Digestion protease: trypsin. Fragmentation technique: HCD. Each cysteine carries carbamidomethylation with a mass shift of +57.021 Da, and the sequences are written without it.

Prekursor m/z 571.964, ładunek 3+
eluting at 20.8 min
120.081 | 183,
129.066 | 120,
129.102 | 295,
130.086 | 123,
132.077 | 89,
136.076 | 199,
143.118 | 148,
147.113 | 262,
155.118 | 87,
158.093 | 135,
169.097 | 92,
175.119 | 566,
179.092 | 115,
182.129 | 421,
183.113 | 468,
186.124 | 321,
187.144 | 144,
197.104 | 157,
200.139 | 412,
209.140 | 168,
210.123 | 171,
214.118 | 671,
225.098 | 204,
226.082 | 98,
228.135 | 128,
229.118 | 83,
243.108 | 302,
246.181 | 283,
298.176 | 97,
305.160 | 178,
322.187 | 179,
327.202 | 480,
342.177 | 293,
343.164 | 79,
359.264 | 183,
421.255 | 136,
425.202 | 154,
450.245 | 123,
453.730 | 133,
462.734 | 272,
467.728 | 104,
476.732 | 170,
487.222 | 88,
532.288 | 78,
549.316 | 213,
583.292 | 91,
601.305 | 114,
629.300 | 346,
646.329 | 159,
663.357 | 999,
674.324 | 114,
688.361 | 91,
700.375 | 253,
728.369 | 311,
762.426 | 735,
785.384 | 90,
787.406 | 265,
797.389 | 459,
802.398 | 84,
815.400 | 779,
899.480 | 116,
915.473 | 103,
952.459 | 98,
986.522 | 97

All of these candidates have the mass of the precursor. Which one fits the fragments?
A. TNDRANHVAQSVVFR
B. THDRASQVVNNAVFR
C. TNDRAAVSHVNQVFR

(C)
b and y ions with a match: 4 for A, 3 for B and 16 for C.

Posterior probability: 0.99
Fragment matches:
663.36 y5
815.40 b8
762.43 y6
214.12 internal VN
175.12 y1
797.39 b8-H2O
200.14 internal QV-CO
629.30 b6
186.12 internal VN-CO
728.37 b7
243.11 internal NQ
342.18 internal VNQ
787.41 a8
700.38 a7
549.32 y4
225.10 internal SH
120.08 Imm-F
322.19 y2
305.16 y2-NH3
476.73 b9^2+
646.33 y5-NH3
197.10 internal SH-CO
421.26 y3
158.09 y1-NH3
228.14 internal QV
450.25 y7^2+
899.48 y7
601.31 a6
467.73 b9-H2O^2+
952.46 b9
986.52 y8
583.29 b11^2+
487.22 b4
532.29 y4-NH3